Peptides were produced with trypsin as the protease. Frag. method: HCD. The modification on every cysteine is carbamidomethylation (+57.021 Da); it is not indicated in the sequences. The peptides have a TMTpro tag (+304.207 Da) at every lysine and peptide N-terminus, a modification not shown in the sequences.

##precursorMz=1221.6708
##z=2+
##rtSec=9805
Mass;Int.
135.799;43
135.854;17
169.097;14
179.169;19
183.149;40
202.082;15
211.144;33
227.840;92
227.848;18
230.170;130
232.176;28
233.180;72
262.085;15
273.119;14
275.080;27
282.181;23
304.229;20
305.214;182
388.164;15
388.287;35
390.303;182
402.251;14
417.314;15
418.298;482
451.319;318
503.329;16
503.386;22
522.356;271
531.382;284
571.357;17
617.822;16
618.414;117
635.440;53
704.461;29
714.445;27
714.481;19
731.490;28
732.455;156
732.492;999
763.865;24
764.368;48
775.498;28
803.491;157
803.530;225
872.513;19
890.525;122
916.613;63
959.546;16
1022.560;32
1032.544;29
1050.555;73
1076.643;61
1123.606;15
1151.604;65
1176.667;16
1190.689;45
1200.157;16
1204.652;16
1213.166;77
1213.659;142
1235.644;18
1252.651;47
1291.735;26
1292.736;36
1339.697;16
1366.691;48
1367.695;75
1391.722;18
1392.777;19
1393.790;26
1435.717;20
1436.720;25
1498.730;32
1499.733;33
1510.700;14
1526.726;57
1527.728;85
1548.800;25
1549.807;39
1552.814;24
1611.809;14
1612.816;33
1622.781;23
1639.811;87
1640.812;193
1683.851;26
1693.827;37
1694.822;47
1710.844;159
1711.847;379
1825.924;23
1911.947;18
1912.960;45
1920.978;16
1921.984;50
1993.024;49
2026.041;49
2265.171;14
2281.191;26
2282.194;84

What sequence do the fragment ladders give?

The precursor m/z of 1221.6708 at charge 2+ translates to a neutral mass of 2441.327 Da.

y ions in order from the C-terminus, measured from water plus a proton (19.018):
y1 451.319: +432.301 = K(+304.21)
y2 522.356: +71.037 = A
y3 635.440: +113.084 = L/I
y4 732.492: +97.052 = P
y5 803.530: +71.038 = A
y6 916.613: +113.083 = L/I
y7 1076.643: +160.030 = C(+57.02)
y8 1190.689: +114.046 = N
y9 1291.735: +101.046 = T
y10 1392.777: +101.042 = T
y11 1552.814: +160.037 = C(+57.02)
y(n) 1911.947: +359.133 = residues left unassigned
Taking the last y ion from MH+ leaves 530.39 = a gap consistent with L/I + L/I, after taking off the terminal +304.21

Stepping through the b ions from the N-terminus, beginning from a proton (1.007):
b1 418.298: +417.291 = L/I with the terminal +304.21
b2 531.382: +113.084 = L/I
b3 618.414: +87.032 = S
b4 732.455: +114.041 = N
b5 803.491: +71.036 = A
b6 890.525: +87.034 = S
b7 1050.555: +160.030 = C(+57.02)
b8 1151.604: +101.049 = T
b9 1252.651: +101.047 = T
b10 1366.691: +114.040 = N
b11 1526.726: +160.035 = C(+57.02)
b12 1639.811: +113.085 = L/I
b13 1710.844: +71.033 = A
b15 1920.978: +210.134 = a gap that may be L/I + P (this step gives no order)
End of the b ladder to MH+ - H2O: 503.35 = a gap that may be A + K(+304.21) (this step gives no order)

The matching sequence is IISNASCTTNCLAPLAK, which has a calculated mass of 2441.327 Da. Telling L from I takes more than these masses.

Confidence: very high
Ion assignments:
* 169.097 = int(AP)
* 183.149 = int(PL-CO)
* 202.082 = int(SN)
* 211.144 = int(PL)
* 262.085 = int(CT)
* 273.119 = int(SNA)
* 275.080 = int(NC)
* 282.181 = int(LAP)
* 305.214 = intact tag
* 388.164 = int(NCL)
* 390.303 = a1+
* 418.298 = b1+
* 451.319 = y1+
* 503.386 = a2+
* 522.356 = y2+
* 531.382 = b2+
* 618.414 = b3+
* 635.440 = y3+
* 704.461 = a4+
* 714.445 = b4-H2O+
* 714.481 = y4-H2O+
* 732.455 = b4+
* 732.492 = y4+
* 775.498 = a5+
* 803.491 = b5+
* 803.530 = y5+
* 872.513 = b6-H2O+
* 890.525 = b6+
* 916.613 = y6+
* 1022.560 = a7+
* 1032.544 = b7-H2O+
* 1050.555 = b7+
* 1076.643 = y7+
* 1123.606 = a8+
* 1151.604 = b8+
* 1190.689 = y8+
* 1252.651 = b9+
* 1291.735 = y9+
* 1292.736 = y9+ isotope
* 1366.691 = b10+
* 1367.695 = b10+ isotope
* 1392.777 = y10+
* 1393.790 = y10+ isotope
* 1498.730 = a11+
* 1499.733 = a11+ isotope
* 1526.726 = b11+
* 1527.728 = b11+ isotope
* 1552.814 = y11+
* 1611.809 = a12+
* 1622.781 = b12-NH3+
* 1639.811 = b12+
* 1693.827 = b13-NH3+
* 1694.822 = b13-NH3+ isotope
* 1710.844 = b13+
* 1911.947 = y15+
* 1920.978 = b15+